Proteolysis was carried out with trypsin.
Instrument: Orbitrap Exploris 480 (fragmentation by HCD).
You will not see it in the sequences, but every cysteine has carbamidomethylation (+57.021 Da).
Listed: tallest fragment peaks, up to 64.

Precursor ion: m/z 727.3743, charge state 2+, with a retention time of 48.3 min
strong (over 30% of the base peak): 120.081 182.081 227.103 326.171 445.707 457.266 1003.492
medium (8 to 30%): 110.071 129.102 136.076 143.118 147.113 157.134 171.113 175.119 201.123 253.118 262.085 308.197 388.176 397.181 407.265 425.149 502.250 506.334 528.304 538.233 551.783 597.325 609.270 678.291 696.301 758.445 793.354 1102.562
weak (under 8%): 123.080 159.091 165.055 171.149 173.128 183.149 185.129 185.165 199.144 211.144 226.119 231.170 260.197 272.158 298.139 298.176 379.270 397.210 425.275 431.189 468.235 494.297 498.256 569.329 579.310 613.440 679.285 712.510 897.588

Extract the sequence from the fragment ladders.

The precursor ion at m/z 727.3743 carries charge 2+, so its neutral mass is 1452.734 Da.

y-ion series, C-terminus onward, starting at 19.018 (water plus a proton):
y1 182.081: +163.063 = Y
y2 253.118: +71.037 = A
y(n) 758.445: +505.327 = a gap, left open
Subtract the last y ion from the whole peptide (MH+): 695.30 = a gap, left open

b ions read from the N-terminal end; the starting point is a proton (1.007):
b2 262.085: +261.078 = perhaps C(+57.02) + T, or M(+15.99) + N (order unknown)
b3 425.149: +163.064 = Y
b4 538.233: +113.084 = L/I
b5 609.270: +71.037 = A
b6 696.301: +87.031 = S
b7 793.354: +97.053 = P
b9 1003.492: +210.138 = perhaps L/I + P (order unknown)
b10 1102.562: +99.070 = V
Spacing between the final b ion and MH+ minus water: 333.17 = a gap, left open

b 1102.562 plus y 253.118 differs from the neutral mass plus two protons by 99.07 = V

Combined: [261.078 Da]YLASP[210.138 Da]VVAY. These steps give only the mass of each gap. Each L may be isoleucine.

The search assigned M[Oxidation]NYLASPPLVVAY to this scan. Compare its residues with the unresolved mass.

261.078: M[Oxidation]N, 261.078 by calculation
210.138: PL, 210.137 by calculation
Calculated mass 1452.732 Da; observed 1452.734 Da.

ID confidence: 99%
Fragment annotation: {"136.076": "imm(Y)", "182.081": "y1", "253.118": "y2", "262.085": "b2", "272.158": "LAS internal", "308.197": "PPL internal", "407.265": "PPLV internal", "425.149": "b3", "506.334": "PPLVV internal", "538.233": "b4", "609.270": "b5", "678.291": "b6-H2O", "696.301": "b6", "758.445": "y7", "793.354": "b7", "1003.492": "b9", "1102.562": "b10"}